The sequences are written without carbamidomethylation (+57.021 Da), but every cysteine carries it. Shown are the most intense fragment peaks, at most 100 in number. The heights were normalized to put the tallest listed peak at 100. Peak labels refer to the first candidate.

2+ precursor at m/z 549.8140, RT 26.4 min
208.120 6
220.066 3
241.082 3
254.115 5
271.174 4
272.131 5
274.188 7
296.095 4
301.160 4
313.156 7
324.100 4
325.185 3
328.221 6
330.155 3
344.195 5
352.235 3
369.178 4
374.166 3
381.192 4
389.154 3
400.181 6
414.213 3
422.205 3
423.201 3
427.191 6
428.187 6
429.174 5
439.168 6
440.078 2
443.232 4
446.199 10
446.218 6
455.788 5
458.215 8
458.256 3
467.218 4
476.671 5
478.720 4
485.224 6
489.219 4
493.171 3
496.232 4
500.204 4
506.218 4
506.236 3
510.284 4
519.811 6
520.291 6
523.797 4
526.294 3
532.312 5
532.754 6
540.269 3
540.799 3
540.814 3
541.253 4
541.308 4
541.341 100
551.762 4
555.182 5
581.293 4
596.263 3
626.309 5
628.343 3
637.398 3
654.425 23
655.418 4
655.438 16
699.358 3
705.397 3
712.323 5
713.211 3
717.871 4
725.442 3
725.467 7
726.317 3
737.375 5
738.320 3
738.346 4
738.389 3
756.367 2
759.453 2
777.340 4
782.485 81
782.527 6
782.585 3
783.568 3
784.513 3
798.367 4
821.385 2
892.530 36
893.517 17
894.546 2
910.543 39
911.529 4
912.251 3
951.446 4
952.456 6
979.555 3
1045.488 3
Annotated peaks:
274.188 → y(2)
541.341 → y(5)
271.174 → y(5)(2+)
654.425 → y(6)
725.467 → y(7)
782.485 → y(8)
910.543 → y(9)
374.166 → b(4)
637.398 → y(6)-NH3
893.517 → y(9)-NH3
979.555 → y(10)-H2O
427.191 → b(5)-H2O
540.269 → b(6)-H2O
541.253 → b(6)-NH3
540.814 → precursor-H2O(2+)
541.308 → precursor-NH3(2+)
Proposed sequence: TSQGALPAVVR
Assignment confidence: secure, 99%
Molecular formula: C47H83N15O15; Cleavages seen: 6 of 10; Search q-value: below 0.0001; From protein: Nickel-cobalt-cadmium resistance protein NccB (CCNA_02807, A0A0H3CAR8); Neutral mass: 1097.613 Da; Cleavage: one end was not made by the enzyme

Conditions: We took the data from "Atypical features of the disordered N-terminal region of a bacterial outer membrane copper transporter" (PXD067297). This sample is of Caulobacter vibrioides NA1000 origin. Sample conditions: strain: NA1000; medium: PYE. Peptides were generated by digestion with trypsin. Data were collected on timsTOF Pro.